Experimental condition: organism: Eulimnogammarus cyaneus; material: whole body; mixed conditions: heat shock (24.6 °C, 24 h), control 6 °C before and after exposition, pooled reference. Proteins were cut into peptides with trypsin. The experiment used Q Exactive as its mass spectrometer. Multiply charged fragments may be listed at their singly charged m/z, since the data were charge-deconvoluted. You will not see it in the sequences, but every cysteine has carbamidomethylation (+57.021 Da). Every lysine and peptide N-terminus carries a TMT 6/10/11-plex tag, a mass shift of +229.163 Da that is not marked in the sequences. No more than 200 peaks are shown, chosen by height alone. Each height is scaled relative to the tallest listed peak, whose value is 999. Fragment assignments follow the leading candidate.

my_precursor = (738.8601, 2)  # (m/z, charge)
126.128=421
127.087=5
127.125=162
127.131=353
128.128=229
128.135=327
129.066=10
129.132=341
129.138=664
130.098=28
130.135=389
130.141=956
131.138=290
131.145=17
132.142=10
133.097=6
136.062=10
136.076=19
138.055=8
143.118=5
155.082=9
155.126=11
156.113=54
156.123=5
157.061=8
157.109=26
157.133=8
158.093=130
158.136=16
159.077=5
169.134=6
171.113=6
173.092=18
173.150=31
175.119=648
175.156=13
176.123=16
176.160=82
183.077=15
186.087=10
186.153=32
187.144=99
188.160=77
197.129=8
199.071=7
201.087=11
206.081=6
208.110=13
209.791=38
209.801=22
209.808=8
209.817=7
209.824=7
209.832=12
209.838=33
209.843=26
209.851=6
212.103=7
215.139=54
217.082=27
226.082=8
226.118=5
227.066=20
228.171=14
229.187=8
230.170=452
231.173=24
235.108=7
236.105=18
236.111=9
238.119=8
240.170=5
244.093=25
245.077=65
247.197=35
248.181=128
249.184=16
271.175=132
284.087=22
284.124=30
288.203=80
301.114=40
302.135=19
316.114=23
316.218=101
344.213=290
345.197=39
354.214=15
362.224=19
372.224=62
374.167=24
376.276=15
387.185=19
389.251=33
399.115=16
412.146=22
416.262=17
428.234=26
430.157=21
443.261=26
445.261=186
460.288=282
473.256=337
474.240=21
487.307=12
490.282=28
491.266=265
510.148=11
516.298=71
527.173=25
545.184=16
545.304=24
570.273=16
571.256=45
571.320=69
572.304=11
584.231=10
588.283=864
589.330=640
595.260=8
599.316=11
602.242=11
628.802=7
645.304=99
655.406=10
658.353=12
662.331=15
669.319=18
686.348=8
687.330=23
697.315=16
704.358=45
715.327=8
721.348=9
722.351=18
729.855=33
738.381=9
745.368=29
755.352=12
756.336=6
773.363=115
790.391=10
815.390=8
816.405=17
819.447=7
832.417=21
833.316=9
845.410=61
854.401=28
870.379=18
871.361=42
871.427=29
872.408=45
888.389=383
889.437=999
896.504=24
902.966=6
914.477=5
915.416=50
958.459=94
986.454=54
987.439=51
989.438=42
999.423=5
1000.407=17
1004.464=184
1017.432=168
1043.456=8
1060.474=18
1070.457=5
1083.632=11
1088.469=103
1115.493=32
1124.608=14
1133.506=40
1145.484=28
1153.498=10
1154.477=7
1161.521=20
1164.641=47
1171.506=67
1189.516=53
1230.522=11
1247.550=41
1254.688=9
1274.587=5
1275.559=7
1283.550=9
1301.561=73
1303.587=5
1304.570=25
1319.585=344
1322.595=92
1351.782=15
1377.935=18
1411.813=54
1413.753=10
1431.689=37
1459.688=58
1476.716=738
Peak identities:
* 126.128 = tag reporter
* 127.125 = tag reporter
* 127.131 = tag reporter
* 128.128 = tag reporter
* 128.135 = tag reporter
* 129.132 = tag reporter
* 129.138 = tag reporter
* 130.135 = tag reporter
* 130.141 = tag reporter
* 131.138 = tag reporter
* 131.145 = tag reporter
* 132.142 = tag reporter isotope
* 155.082 = int AT-H2O
* 157.109 = y1-H2O
* 158.093 = y1-NH3
* 173.092 = int AT
* 175.119 = y1
* 176.123 = y1 isotope
* 183.077 = int EA-H2O
* 186.087 = int GQ
* 187.144 = int TL-CO
* 197.129 = int TL-H2O
* 201.087 = int EA
* 215.139 = int TL
* 217.082 = int EN[+0.9840]-CO
* 227.066 = int EN[+0.9840]-H2O
* 230.170 = intact tag
* 231.173 = intact tag isotope
* 244.093 = int QD
* 245.077 = int EN[+0.9840]
* 271.175 = y2-NH3
* 284.124 = int EAT-H2O
* 288.203 = y2
* 301.114 = int N[+0.9840]GQ
* 302.135 = int EAT
* 316.114 = int DEA
* 316.218 = a1
* 344.213 = b1
* 372.224 = y3-NH3
* 389.251 = y3
* 430.157 = int EN[+0.9840]GQ
* 443.261 = y4-NH3
* 445.261 = a2
* 460.288 = y4
* 473.256 = b2
* 570.273 = b3-H2O
* 571.256 = b3-NH3
* 571.320 = y5-H2O
* 572.304 = y5-NH3
* 588.283 = b3
* 589.330 = y5
* 645.304 = b4
* 686.348 = y6-H2O
* 687.330 = y6-NH3
* 704.358 = y6
* 729.855 = p-H2O++
* 745.368 = a5
* 755.352 = b5-H2O
* 756.336 = b5-NH3
* 773.363 = b5
* 815.390 = y7-NH3
* 832.417 = y7
* 870.379 = b6-H2O
* 871.361 = b6-NH3
* 871.427 = y8-H2O
* 872.408 = y8-NH3
* 888.389 = b6
* 889.437 = y8
* 986.454 = y9-H2O
* 987.439 = y9-NH3
* 989.438 = a7
* 999.423 = b7-H2O
* 1000.407 = b7-NH3
* 1004.464 = y9
* 1017.432 = b7
* 1060.474 = a8
* 1070.457 = b8-H2O
* 1088.469 = b8
* 1115.493 = y10-H2O
* 1133.506 = y10
* 1161.521 = a9
* 1171.506 = b9-H2O
* 1189.516 = b9
* 1476.716 = p
Sequence: NEN[+0.9840]GQDEATLR - 99%
Molecular formula: C56[13C]4H98N17[15N]O25 | Calculated monoisotopic mass: 1475.7055 Da | Precursor mass error: +0.1 ppm | Explained intensity: 81% | Cleavages seen: 10 of 10 | Neutral mass: 1475.706 Da | Residues whose order the peaks leave open: none